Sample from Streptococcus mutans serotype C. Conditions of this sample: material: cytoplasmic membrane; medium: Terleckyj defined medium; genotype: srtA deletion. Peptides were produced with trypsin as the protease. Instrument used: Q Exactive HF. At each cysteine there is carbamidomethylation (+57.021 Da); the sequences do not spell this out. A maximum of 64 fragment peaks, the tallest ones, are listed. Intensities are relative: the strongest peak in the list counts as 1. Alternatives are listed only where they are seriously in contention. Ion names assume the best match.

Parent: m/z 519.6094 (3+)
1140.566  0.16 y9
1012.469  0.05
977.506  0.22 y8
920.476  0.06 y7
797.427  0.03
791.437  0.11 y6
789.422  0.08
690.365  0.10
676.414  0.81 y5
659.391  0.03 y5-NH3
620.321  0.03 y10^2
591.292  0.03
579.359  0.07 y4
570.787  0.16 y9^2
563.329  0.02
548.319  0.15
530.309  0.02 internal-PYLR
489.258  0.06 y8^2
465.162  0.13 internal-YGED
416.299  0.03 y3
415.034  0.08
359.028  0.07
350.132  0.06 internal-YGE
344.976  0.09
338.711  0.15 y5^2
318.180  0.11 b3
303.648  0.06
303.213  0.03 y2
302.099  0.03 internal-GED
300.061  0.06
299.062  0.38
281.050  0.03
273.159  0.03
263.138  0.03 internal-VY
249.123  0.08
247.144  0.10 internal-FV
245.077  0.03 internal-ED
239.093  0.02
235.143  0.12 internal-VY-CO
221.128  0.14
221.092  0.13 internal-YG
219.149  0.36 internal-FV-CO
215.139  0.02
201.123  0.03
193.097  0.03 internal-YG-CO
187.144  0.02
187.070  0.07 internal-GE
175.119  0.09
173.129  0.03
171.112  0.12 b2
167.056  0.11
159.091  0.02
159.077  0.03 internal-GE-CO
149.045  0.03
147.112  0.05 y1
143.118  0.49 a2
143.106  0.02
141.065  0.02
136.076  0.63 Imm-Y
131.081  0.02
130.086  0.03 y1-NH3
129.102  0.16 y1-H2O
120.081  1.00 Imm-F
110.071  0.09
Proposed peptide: GLFVYGEDPYLRK (99%)
Modified residues: none
Chemical formula: C74H109N17O20
Bond coverage: 11 of 12
Precursor neutral mass: 1555.806 Da
Stretches of unproven order: G1-L2